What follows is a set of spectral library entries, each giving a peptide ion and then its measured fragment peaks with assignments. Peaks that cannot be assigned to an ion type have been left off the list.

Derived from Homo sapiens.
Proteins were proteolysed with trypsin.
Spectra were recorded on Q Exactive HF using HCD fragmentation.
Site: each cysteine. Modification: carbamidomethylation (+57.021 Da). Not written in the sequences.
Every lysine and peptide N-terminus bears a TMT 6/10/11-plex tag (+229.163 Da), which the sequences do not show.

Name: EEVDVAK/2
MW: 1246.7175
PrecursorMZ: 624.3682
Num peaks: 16
230.170 100 tag ion
331.217 10 a_1+
359.212 12 b_1+
376.276 28 y_1+
447.313 10 y_2+
460.261 5 a_2+
488.257 15 b_2+
546.382 10 y_3+
559.329 3 a_3+
587.324 4 b_3+
661.408 5 y_4+
702.351 32 b_4+
760.477 4 y_5+
801.419 7 b_5+
872.457 5 b_6+
889.520 4 y_6+
Confidence: 0.99

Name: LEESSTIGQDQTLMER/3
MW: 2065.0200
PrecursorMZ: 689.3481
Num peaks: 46
112.087 6 immonium R-NH3
158.092 13 y_1-NH3+
171.113 5 int. IG
175.119 85 y_1+
186.087 23 int. GQ
187.144 21 int. TI-CO
215.139 14 int. TI
230.170 62 tag ion
244.093 17 int. QD
261.090 11 int. ME
287.135 12 y_2-NH3+
301.114 12 int. GQD
304.161 24 y_2+
315.259 18 a_1+
327.130 16 int. DQT-H2O
343.254 42 b_1+
345.140 10 int. DQT
418.175 17 y_3-NH3+
435.202 43 y_3+
444.301 9 a_2+
472.297 77 b_2+
531.260 6 y_4-NH3+
548.286 35 y_4+
573.345 17 a_3+
601.339 100 b_3+
649.333 38 y_5+
670.360 19 b_4-H2O+
747.408 25 a_5+
757.392 67 b_5-H2O+
759.381 13 y_6-H2O+
760.362 22 y_6-NH3+
775.403 66 b_5+
777.391 61 y_6+
848.456 40 a_6+
858.440 97 b_6-H2O+
876.451 61 b_6+
892.418 44 y_7+
961.539 5 a_7+
971.524 9 b_7-H2O+
989.534 6 b_7+
1003.449 8 y_8-NH3+
1020.476 14 y_8+
1059.490 6 y_9-H2O+
1060.473 15 y_9-NH3+
1077.498 58 y_9+
1190.582 6 y_10+
Confidence: 0.99

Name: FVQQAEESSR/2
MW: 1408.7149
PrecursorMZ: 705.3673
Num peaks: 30
112.087 6 immonium R-NH3
120.081 3 immonium F
158.092 17 y_1-NH3+
175.119 32 y_1+
230.170 100 tag ion
245.124 6 y_2-NH3+
262.151 5 y_2+
331.172 3 y_3-H2O+
332.156 4 y_3-NH3+
349.183 13 y_3+
349.243 18 a_1+
356.192 3 int. VQQ
377.238 27 b_1+
448.312 6 a_2+
476.307 19 b_2+
478.225 13 y_4+
576.371 3 a_3+
604.365 18 b_3+
678.304 6 y_6+
696.358 4 parent-H2O++
732.423 18 b_4+
789.336 3 y_7-NH3+
803.460 9 b_5+
806.362 4 y_7+
916.410 3 y_8-H2O+
917.396 3 y_8-NH3+
932.504 11 b_6+
934.421 8 y_8+
1033.490 15 y_9+
1061.544 3 b_7+
Confidence: 0.99

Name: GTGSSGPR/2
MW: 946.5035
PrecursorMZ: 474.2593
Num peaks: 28
112.087 41 immonium R-NH3
157.108 9 y_1-H2O+
158.092 50 y_1-NH3+
175.119 99 y_1+
230.170 100 tag ion
255.145 56 y_2-NH3+
259.197 8 a_1+
272.172 12 y_2+
287.192 16 b_1+
312.166 31 y_3-NH3+
329.193 9 y_3+
360.244 10 a_2+
388.239 17 b_2+
399.199 8 y_4-NH3+
416.224 9 y_4+
445.261 24 b_3+
465.254 9 parent-H2O++
504.298 17 a_4+
514.282 10 b_4-H2O+
532.293 31 b_4+
560.278 10 y_6+
591.331 31 a_5+
601.314 12 b_5-H2O+
619.325 41 b_5+
648.351 16 a_6+
658.335 11 b_6-H2O+
661.327 9 y_7+
676.346 51 b_6+
Confidence: 0.99